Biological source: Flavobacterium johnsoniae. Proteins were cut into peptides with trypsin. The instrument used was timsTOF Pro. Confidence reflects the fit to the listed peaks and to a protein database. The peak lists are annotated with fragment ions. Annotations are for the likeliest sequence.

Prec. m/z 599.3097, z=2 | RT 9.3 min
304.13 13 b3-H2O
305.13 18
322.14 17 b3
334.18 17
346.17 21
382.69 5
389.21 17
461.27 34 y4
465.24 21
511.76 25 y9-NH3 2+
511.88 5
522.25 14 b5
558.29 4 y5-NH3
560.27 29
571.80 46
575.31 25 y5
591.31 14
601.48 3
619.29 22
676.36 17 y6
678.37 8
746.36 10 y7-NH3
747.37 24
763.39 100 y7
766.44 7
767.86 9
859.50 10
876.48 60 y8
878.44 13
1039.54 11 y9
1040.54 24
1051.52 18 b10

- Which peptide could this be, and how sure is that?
  GTYLSTNKGEK
Match confidence: 99%
Other contenders: n/a